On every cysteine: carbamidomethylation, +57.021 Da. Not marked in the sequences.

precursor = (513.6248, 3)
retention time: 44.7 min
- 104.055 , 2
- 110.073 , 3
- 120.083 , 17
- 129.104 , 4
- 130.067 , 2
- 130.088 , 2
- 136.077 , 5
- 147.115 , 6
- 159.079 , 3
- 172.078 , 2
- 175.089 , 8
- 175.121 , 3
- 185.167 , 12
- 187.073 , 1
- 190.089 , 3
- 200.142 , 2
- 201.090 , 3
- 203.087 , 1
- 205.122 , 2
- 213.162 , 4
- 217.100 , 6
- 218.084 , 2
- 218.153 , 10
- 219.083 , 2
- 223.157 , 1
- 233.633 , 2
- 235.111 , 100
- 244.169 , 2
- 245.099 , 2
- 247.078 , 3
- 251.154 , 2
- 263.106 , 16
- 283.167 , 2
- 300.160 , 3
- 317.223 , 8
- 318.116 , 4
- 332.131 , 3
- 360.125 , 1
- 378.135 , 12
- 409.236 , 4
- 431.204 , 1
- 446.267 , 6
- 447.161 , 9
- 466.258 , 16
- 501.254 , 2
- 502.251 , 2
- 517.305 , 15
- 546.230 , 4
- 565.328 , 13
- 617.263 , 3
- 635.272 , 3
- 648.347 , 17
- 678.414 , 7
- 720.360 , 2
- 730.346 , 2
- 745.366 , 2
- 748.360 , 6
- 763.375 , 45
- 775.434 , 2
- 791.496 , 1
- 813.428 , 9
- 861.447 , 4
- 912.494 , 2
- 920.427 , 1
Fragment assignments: y(1) = 175.121, y(3) = 409.236, y(3)²⁺ = 205.122, y(4) = 466.258, y(4)²⁺ = 233.633, y(5) = 565.328, y(5)²⁺ = 283.167, y(6) = 678.414, y(7) = 791.496, b(7) = 748.360, b(8) = 861.447, b(7)-H2O = 730.346, a(7) = 720.360, H immonium = 110.073, Y immonium = 136.077
Peptide: IPTEGSYILVGPHR
Probability correct: 0.90
Modified residues: none | Theoretical neutral mass: 1537.8253 Da | Cleavages seen: 6 of 13 | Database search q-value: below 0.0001
Likely also present: DFDMAEVAK, charge 2, m/z 513.24; its peaks: y(1) = 147.115, y(2) = 218.153, b(2) = 263.106, y(3) = 317.223, b(3) = 378.135, y(4) = 446.267, y(5) = 517.305, y(6) = 648.347, y(7) = 763.375

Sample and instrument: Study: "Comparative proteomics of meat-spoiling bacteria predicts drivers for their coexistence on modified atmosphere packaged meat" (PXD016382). Experimental condition: material: bacterial cells; medium: meat simulation medium; time: exponential growth phase. Protease: trypsin. Acquired on Q Exactive HF-X with HCD.